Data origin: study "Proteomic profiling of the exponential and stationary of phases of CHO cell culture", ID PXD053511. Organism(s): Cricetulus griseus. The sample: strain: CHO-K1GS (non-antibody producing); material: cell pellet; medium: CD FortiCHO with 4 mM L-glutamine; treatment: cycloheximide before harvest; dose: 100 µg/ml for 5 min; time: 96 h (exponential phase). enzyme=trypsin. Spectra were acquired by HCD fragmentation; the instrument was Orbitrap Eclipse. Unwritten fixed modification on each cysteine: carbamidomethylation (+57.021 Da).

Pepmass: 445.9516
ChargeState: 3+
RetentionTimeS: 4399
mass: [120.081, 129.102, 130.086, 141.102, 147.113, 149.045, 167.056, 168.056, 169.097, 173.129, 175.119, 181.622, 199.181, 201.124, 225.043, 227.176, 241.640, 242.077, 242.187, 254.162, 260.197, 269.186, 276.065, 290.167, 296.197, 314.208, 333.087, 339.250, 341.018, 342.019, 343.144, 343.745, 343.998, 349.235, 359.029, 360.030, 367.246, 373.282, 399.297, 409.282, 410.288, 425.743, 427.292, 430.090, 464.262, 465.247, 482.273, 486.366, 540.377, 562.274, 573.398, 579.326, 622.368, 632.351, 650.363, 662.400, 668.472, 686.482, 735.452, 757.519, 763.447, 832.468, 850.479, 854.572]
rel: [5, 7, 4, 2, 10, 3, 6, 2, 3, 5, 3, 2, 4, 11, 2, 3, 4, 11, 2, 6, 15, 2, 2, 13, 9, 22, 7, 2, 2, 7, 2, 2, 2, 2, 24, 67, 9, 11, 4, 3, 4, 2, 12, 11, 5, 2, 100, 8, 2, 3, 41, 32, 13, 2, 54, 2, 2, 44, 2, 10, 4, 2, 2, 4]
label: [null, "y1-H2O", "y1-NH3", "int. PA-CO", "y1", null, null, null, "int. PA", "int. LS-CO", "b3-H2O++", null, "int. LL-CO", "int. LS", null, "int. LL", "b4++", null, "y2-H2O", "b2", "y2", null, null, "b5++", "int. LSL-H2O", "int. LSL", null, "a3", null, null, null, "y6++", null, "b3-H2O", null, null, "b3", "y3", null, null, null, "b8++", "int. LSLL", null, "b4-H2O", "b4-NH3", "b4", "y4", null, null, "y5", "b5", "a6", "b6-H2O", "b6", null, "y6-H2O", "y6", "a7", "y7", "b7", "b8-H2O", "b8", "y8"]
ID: RPIDPALSLLIK
Certainty: 99%
PTMs: none
Molecular formula: C62H110N16O16
Theoretical neutral mass: 1334.8286 Da
Precursor error: +3.3 ppm
Explained intensity: 74%
Backbone bonds with an ion: 10 of 11
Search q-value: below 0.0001
Stretches of unproven order: R1-P2